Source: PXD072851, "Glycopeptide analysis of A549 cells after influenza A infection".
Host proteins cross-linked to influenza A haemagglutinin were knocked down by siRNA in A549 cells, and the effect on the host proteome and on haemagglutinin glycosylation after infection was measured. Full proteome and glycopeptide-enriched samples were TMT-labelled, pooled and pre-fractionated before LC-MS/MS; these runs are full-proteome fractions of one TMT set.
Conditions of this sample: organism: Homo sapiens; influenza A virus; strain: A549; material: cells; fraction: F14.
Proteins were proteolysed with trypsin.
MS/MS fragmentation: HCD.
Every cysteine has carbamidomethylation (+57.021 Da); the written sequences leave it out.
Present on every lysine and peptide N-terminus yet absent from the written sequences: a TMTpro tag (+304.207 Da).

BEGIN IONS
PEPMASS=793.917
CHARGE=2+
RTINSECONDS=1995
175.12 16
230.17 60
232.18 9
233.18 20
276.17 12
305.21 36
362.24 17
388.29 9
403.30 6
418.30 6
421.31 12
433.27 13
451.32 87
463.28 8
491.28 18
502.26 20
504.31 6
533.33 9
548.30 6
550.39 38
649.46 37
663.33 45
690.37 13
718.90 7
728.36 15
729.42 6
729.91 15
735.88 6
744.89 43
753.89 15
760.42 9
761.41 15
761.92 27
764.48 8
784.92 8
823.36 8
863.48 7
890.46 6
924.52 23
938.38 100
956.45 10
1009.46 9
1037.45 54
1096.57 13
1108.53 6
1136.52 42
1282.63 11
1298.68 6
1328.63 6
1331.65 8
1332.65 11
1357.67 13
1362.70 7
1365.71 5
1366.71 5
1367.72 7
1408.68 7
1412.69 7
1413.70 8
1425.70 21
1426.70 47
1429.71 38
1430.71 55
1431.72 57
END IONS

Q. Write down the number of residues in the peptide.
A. 9 residues in total.

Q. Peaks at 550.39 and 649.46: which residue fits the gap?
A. A gap of 99.07 fits valine (V), residue mass 99.07.

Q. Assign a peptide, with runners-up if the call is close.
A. GEGDCDVVK (90%)

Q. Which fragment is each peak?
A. 451.32 y1, 550.39 y2, 649.46 y3, 764.48 y4, 924.52 y5, 1096.57 y7, 362.24 b1, 491.28 b2, 548.30 b3, 663.33 b4, 823.36 b5, 938.38 b6, 1037.45 b7, 1136.52 b8, 463.28 a2, 1009.46 a7, 1108.53 a8, 784.92 prec-H2O++, 305.21 whole tag

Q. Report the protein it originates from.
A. S-adenosyl-L-methionine-dependent tRNA 4-demethylwyosine synthase TYW1B (TYW1B, Q6NUM6, Homo sapiens), residues 165 to 173; the same sequence is also encoded elsewhere (other genes: 1).

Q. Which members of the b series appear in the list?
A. b1, b2, b3, b4, b5, b6, b7 and b8.

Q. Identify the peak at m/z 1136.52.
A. m/z 1136.52: b8, the first 8 residues (GEGDCDVV), charge 1+.

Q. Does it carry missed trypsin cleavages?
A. None were missed.